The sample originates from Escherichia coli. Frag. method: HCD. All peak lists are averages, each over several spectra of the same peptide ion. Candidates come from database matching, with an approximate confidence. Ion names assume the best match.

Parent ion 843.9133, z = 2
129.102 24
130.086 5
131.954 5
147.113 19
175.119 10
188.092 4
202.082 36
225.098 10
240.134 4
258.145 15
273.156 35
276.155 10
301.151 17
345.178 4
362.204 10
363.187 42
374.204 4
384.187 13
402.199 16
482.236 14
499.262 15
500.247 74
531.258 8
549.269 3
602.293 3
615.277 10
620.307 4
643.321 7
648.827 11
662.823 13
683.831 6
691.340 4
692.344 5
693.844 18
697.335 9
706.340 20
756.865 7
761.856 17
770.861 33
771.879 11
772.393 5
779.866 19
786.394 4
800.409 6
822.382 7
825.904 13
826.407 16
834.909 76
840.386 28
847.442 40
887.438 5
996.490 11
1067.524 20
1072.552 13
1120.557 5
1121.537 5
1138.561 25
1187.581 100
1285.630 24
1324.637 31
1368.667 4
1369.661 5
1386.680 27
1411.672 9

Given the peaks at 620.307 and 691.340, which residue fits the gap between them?
The residue matching the gap of 71.033 is alanine (A), residue mass 71.037.

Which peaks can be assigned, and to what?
{"129.102": "y1-H2O", "130.086": "y1-NH3", "147.113": "y1", "202.082": "b3", "225.098": "int. HS", "258.145": "y2-H2O", "273.156": "a4", "276.155": "y2", "301.151": "b4", "345.178": "y3-H2O", "363.187": "y3", "374.204": "a5", "384.187": "b5-H2O", "402.199": "b5", "482.236": "y4-H2O", "500.247": "y4", "531.258": "b6-H2O", "549.269": "b6", "602.293": "b7-H2O", "615.277": "y5", "620.307": "b7", "643.321": "y11(2+)", "662.823": "b13(2+)", "691.340": "b8", "693.844": "y12(2+)", "697.335": "b14-H2O(2+)", "706.340": "b14(2+)", "761.856": "b15-H2O(2+)", "770.861": "b15(2+)", "822.382": "y7-H2O", "834.909": "p-H2O(2+)", "840.386": "y7", "847.442": "b9", "996.490": "y8", "1067.524": "y9", "1072.552": "b11", "1120.557": "y10-H2O", "1121.537": "y10-NH3", "1138.561": "y10", "1187.581": "b12", "1285.630": "y11", "1324.637": "b13", "1368.667": "y12-H2O", "1369.661": "y12-NH3", "1386.680": "y12", "1411.672": "b14"}

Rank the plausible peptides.
SGGVTFAARPQDHSQ(deam)K
ID confidence: high
Other contenders: -